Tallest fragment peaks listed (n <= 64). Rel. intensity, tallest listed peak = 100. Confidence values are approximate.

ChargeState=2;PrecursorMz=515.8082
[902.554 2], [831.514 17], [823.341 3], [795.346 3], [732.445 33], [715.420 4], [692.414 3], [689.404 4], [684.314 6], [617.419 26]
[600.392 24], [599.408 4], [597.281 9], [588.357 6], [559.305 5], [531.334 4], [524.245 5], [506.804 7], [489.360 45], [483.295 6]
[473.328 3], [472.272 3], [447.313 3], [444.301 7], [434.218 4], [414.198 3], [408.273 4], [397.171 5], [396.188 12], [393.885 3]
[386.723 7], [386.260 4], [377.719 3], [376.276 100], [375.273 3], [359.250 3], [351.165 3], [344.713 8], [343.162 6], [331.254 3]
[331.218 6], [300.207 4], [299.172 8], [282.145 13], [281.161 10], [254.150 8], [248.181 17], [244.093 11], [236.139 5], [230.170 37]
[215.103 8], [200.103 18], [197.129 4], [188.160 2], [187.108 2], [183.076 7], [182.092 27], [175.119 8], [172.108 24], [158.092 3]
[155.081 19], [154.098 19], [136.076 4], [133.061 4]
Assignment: QAVDQIK(tmt)
P(correct): 0.99
Precursor mass error: -0.3 ppm
Explained intensity: 69%
Backbone bonds with an ion: 6 of 6
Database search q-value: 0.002
Protein match: Ezrin (EZR, P15311)
Location: 406-412
Order not shown by the fragments: none
Fragment matches:
ion	m/z
y1 +K(tmt)	376.28
y2 +I	489.36
y3 +Q	617.42
y4 +D	732.45
y5 +V	831.51
y6 +A	902.55
b2 +QA	200.10
b3 +V	299.17
b4 +D	414.20
y1-NH3	359.25
y3-H2O	599.41
y3-NH3	600.39
y4-NH3	715.42
b2-H2O	182.09
b2-NH3	183.08
b3-H2O	281.16
b3-NH3	282.15
b4-H2O	396.19
b4-NH3	397.17
b5-H2O	524.25
a2	172.11
parent-H2O^2	506.80
int VD-CO	187.11
int VD	215.10
int DQ	244.09
int VDQ	343.16
whole tag	230.17

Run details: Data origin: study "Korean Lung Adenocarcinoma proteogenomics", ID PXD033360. Sample species: Homo sapiens. Recorded for this sample: material: lung tissue; clinical group: never-smoker lung adenocarcinoma without EGFR or ALK alteration; extract: tryptic peptides, high-pH reversed-phase fraction, global proteome; fraction: 14. Digestion: trypsin. The instrument was Q Exactive, and the fragmentation method was HCD.